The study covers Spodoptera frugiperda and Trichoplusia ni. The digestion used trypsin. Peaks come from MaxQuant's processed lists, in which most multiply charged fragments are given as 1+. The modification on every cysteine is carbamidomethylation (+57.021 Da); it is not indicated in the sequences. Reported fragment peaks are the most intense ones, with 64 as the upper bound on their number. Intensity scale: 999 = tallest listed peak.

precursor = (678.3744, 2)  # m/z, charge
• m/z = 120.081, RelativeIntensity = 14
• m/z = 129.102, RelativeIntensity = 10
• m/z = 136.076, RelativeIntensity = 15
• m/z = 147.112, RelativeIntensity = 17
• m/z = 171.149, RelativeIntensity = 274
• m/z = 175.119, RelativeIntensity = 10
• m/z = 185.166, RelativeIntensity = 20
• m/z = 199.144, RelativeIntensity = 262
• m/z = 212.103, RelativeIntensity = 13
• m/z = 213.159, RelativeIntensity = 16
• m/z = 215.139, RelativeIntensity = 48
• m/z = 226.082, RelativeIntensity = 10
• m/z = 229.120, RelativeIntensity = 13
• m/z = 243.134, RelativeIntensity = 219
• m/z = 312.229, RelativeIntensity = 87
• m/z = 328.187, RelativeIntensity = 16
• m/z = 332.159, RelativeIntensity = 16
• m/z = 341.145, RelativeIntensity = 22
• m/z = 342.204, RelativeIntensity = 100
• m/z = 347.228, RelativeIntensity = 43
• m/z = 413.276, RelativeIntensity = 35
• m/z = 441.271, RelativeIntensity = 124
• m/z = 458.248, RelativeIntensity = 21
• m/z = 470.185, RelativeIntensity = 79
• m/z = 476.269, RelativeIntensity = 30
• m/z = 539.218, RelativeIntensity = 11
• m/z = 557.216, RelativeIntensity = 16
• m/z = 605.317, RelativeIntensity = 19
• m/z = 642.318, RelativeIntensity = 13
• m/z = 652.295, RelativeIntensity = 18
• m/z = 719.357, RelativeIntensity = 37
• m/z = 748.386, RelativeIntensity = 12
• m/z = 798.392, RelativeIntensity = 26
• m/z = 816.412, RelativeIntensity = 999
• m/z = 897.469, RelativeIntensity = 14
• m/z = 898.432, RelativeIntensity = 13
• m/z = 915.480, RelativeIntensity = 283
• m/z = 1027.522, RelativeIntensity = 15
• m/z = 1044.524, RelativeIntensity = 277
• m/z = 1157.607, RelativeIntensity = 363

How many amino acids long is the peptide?
A total of 12 residues.

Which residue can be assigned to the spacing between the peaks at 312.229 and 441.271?
Subtraction gives 129.042, which matches the residue mass of glutamate (E) (129.043).

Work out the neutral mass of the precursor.
A neutral mass of 1354.734 Da follows from (m/z − 1.00728) × 2.

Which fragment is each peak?
147.112 is y1 +K | 347.228 is y3 +SL | 476.269 is y4 +E | 605.317 is y5 +E | 719.357 is y6 +N | 816.412 is y7 +P | 915.480 is y8 +V | 458.248 is y8^2+ | 1044.524 is y9 +E | 1157.607 is y10 +L | 199.144 is b2 +VV | 312.229 is b3 +L | 441.271 is b4 +E | 129.102 is y1-H2O | 798.392 is y7-H2O | 897.469 is y8-H2O | 171.149 is a2 | 413.276 is a4 | 185.166 is int VL-CO | 212.103 is int PN | 213.159 is int VL | 215.139 is int LE-CO | 229.120 is int EV | 243.134 is int LE | 341.145 is int PNE | 342.204 is int VLE | 470.185 is int PNEE

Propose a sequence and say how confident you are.
VVLEVPNEESLK, very high

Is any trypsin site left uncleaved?
None present.

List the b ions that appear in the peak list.
b2, b3 and b4.

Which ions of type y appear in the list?
y1, y3, y4, y5, y6, y7, y8, y9 and y10.